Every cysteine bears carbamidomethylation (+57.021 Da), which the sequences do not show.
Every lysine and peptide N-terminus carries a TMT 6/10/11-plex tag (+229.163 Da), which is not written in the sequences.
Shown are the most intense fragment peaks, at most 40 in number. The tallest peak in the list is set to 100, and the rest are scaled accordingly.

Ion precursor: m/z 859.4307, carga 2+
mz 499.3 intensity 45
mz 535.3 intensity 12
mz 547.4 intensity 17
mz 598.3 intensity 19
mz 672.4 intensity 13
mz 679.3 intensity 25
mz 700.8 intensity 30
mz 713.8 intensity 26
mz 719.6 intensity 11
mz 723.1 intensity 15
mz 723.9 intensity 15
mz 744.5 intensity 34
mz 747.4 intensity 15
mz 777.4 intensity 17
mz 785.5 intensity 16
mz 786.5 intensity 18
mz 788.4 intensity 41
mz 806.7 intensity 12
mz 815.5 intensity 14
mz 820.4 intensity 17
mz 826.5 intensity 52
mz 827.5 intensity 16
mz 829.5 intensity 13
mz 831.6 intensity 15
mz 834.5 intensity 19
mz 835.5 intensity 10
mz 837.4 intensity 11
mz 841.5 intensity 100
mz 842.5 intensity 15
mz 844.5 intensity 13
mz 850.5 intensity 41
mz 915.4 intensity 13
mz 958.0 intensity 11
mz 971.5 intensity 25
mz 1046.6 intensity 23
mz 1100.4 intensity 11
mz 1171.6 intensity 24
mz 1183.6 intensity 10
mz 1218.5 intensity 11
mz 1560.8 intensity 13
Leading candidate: STEAESVLHSEGSR
Estimated confidence: 99%
Elemental formula: C67[13C]4H117N20[15N]O28
Mass error: -0.8 ppm
From protein: Inactive tyrosine-protein kinase PEAK1 (PEAK1, Q9H792)
Protein's organism: Homo sapiens
Precursor neutral mass: 1716.847 Da
Order taken from the database: S1-E3, A4-E5, S10-R14
Peak labels:
850.5  parent-H2O++
971.5  y(9)
1171.6  y(11)
1046.6  b(8)
834.5  b(6)
547.4  b(3)
785.5  y(7)
747.4  b(5)
915.4  b(7)-H2O
672.4  y(6)
535.3  y(5)
1183.6  b(9)
835.5  b(6) iso1

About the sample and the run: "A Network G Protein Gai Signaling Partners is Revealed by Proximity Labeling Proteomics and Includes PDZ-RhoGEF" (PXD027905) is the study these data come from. The sample was sourced from Homo sapiens. Proteolytic enzyme: trypsin. How were the spectra acquired? On Orbitrap Fusion, using CID. Low-resolution MS/MS; allow 0.5 m/z on fragment masses.